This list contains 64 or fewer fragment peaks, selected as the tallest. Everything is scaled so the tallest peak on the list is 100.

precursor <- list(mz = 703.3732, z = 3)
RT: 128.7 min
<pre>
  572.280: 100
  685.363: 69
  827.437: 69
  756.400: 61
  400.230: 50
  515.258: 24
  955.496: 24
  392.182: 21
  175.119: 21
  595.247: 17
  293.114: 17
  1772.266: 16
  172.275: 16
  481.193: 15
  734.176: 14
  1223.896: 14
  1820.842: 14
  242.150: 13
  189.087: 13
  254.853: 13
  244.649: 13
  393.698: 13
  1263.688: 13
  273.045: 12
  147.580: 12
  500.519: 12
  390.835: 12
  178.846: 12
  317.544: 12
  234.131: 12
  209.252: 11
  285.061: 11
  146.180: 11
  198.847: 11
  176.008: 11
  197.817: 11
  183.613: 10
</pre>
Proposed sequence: STYEVLLSFIQAAIGDQPR
Reliability: firm
Formula: C95H150N24O30
Calculated mass: 2107.0950 Da
Share of listed intensity explained: 62%
Backbone bonds with an ion: 10 of 18
Neutral mass: 2107.098 Da
Fragment assignments:
175.119 → y1
400.230 → y3
515.258 → y4
572.280 → y5
685.363 → y6
756.400 → y7
827.437 → y8
955.496 → y9
189.087 → b2
481.193 → b4
242.150 → internal IQ
293.114 → internal YE
392.182 → internal YEV

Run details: Protein cleavage by trypsin. Note that the instrument was Q Exactive.